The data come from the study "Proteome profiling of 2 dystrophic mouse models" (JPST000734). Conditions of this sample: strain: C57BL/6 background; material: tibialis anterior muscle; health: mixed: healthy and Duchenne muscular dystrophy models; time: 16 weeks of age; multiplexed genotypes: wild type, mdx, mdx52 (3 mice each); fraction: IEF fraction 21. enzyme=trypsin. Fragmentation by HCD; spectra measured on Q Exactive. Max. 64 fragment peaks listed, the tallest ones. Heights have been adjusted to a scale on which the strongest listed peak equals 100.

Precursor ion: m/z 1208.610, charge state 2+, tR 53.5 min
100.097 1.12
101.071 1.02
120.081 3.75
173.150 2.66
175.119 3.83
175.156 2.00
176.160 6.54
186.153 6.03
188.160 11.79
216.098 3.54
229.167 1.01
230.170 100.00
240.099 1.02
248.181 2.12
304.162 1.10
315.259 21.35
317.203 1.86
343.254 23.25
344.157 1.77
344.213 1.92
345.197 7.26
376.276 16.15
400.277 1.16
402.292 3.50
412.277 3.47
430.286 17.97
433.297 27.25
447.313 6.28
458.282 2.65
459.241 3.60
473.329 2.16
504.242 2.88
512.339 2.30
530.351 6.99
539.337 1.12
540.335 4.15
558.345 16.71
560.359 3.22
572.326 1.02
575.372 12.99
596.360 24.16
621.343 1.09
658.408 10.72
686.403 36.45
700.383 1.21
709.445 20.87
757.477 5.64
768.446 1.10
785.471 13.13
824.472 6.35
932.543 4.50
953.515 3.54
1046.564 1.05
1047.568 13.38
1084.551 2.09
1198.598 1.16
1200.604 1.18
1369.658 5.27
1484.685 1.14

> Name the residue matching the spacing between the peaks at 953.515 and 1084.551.
The peaks are 131.036 apart, matching methionine (M) with residue mass 131.040.

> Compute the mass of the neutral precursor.
2415.205 Da, the result of (m/z minus 1.00728) times 2.

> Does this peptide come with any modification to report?
Yes, it carries a TMT 6/10/11-plex tag on the N-terminus and a TMT 6/10/11-plex tag on K17.

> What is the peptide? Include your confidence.
(tmt)-ISQQVFDGNNMEDIYGK(tmt) - 0.99

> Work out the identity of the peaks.
101.07  Q immonium
120.08  F immonium
216.10  SQ internal
230.17  intact tag
315.26  a1
343.25  b1
344.16  SQQ internal
376.28  y1
402.29  a2
412.28  b2-18
430.29  b2
433.30  y2
530.35  a3
540.34  b3-18
558.35  b3
596.36  y3
658.41  a4
686.40  b4
709.45  y4
757.48  a5
768.45  b5-17
785.47  b5
824.47  y5
932.54  b6
953.52  y6
1047.57  b7
1084.55  y7
1198.60  y8
1369.66  y10
1484.69  y11

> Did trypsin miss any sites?
No missed sites.

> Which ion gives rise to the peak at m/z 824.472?
The signal at m/z 824.472 corresponds to y5, namely the last 5 residues (DIYGK), charge 1+.

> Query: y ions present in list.
y1, y2, y3, y4, y5, y6, y7, y8, y10 and y11.